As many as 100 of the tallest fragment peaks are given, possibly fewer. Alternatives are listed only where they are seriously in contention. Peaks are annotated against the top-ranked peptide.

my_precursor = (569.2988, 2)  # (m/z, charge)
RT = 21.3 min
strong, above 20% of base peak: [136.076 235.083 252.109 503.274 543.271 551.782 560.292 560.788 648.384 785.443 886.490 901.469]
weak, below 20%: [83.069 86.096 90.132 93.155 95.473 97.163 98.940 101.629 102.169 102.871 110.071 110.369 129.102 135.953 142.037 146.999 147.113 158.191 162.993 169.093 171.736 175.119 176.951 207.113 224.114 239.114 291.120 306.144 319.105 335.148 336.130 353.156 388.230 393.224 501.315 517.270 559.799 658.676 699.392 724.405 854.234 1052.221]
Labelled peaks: y1 (175.119), y3 (388.230), y4 (501.315), y5 (648.384), y6 (785.443), y6(2+) (393.224), y7 (886.490), b2 (252.109), b3 (353.156), y8-H2O(2+) (503.274), b2-NH3 (235.083), b3-H2O (335.148), b3-NH3 (336.130), a2 (224.114), p-H2O(2+) (560.292), p-NH3(2+) (560.788), internal-HT (239.114), Imm-L/I (86.096), Imm-H (110.071)
Sequences that fit:
1. NHTHFLVNR, 99%
PTMs: none
Formula: C50H76N18O13
Calculated monoisotopic mass: 1136.5839 Da
Mass error: -0.8 ppm
Share of listed intensity explained: 61%
Cleavages seen: 6 of 8
Specificity: one end was not made by the enzyme

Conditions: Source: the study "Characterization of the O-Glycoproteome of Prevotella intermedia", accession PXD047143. Sample organism: Prevotella intermedia ATCC 25611 = DSM 20706. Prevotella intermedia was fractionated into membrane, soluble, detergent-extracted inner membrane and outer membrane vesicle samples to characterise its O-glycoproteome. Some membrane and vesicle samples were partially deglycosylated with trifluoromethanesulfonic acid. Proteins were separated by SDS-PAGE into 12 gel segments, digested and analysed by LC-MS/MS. The sample: strain: ATCC 25611. Digest: trypsin. MS instrument: Orbitrap Fusion Lumos.